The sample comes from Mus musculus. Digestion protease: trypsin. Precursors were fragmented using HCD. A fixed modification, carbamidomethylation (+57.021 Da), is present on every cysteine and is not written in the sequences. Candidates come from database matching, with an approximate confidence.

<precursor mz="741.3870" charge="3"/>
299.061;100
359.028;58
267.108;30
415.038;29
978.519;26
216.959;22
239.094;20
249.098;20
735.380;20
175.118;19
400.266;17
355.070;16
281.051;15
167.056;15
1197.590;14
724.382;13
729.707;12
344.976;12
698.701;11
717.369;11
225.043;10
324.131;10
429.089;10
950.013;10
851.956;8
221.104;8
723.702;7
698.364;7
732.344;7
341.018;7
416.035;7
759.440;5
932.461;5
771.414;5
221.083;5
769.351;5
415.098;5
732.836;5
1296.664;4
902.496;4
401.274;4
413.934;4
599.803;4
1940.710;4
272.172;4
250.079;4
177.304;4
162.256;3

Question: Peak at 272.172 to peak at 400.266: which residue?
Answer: Taking the difference yields 128.094, in agreement with lysine (K), residue mass 128.095.

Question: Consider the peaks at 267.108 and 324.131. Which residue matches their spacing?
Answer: For a gap of 57.023, the match is glycine (G), with residue mass 57.021.

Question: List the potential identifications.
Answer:
* EHGPVGLVHVGAHTNTTDKPR	secure

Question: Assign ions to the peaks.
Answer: 175.118 = y1, 272.172 = y2, 400.266 = y3, 932.461 = y8, 1197.590 = y11, 1296.664 = y12, 717.369 = y13(2+), 851.956 = y16(2+), 950.013 = y18(2+), 978.519 = y19(2+), 267.108 = b2, 324.131 = b3, 249.098 = b2-H2O, 771.414 = b8-H2O, 735.380 = prec-H2O(3+)

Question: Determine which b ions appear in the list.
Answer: b2 and b3.

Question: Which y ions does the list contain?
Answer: y1, y2, y3, y8, y11, y12, y13, y16, y18 and y19.

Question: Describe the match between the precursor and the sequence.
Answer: The calculated value is m/z 741.3857, and the resulting error is +1.8 ppm.

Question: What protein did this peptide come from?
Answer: Guanidino acid hydrolase, mitochondrial (Agmat, A2AS89), residues 181 to 201.